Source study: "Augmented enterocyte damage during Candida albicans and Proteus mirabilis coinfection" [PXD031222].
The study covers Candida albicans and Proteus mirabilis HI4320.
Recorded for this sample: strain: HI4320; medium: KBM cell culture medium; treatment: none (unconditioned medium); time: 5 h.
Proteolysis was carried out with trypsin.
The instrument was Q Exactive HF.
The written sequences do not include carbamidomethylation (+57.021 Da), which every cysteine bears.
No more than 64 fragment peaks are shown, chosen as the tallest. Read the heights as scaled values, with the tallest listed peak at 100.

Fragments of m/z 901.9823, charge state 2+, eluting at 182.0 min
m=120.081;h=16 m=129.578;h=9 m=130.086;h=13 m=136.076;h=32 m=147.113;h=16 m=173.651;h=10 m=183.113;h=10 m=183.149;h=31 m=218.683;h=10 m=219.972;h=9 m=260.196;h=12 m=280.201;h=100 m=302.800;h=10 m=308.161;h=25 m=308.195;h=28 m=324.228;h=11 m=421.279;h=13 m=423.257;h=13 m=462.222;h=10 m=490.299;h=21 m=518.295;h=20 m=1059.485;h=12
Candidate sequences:
1. [Gln->pyro-Glu]-QVPPILLAESYADYLK, 90%
Explained intensity: 52% | Bonds covered: 6 of 15 | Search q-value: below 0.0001 | Protein: DUF4132 domain-containing protein (PMI0561, B4ESQ1) | Precursor neutral mass: 1801.950 Da
Fragment ions: 130.086 [y1-NH3] | 136.076 [imm Y] | 147.113 [y1] | 183.113 [a2] | 260.196 [y2] | 308.161 [b3] | 308.195 [internal PPI] | 324.228 [internal PIL] | 421.279 [internal PPIL] | 423.257 [y3] | 490.299 [a5] | 518.295 [b5] | 1059.485 [y9]